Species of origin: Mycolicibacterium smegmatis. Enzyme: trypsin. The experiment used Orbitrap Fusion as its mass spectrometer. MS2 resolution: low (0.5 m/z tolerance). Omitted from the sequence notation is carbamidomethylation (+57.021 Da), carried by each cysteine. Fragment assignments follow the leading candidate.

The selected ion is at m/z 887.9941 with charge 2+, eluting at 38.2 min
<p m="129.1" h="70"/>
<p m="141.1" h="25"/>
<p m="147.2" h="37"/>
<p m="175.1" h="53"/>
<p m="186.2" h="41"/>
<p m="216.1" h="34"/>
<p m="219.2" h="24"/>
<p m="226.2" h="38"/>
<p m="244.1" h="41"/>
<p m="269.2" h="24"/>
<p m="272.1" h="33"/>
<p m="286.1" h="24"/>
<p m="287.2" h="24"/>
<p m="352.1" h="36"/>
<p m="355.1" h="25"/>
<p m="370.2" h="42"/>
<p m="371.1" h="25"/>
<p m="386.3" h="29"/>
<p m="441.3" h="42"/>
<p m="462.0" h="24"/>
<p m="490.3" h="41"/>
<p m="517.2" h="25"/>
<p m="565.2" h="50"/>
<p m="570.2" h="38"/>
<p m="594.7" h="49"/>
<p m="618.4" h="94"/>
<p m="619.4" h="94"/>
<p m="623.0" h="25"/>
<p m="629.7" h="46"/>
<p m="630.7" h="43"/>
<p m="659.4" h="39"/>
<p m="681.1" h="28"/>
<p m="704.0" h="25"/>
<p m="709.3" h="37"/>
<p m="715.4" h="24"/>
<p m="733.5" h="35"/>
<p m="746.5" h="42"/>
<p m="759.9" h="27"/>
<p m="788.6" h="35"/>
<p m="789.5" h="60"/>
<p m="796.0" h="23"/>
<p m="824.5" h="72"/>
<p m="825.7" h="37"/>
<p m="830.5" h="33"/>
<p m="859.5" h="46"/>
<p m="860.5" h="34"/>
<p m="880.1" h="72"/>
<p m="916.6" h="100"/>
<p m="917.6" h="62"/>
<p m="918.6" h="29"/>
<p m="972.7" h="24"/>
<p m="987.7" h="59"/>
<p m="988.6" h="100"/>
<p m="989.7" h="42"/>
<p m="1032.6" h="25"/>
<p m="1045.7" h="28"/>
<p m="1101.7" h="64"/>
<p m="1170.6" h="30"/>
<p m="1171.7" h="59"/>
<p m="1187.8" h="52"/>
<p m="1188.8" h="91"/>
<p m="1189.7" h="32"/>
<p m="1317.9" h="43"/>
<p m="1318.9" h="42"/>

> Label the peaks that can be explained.
ion	m/z
y_1+	147.2
y_5+	618.4
y_6+	746.5
y_8+	916.6
y_9+	987.7
y_11+	1187.8
y_11++	594.7
b_2+	186.2
b_3+	287.2
b_8+	788.6
b_3-H2O+	269.2
b_4-H2O+	370.2
b_5-H2O+	441.3
y_7+ or b_9+	859.5
y_8+ M+1	917.6

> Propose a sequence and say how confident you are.
  ANTTAESLAGLKPAFRK, probability 99%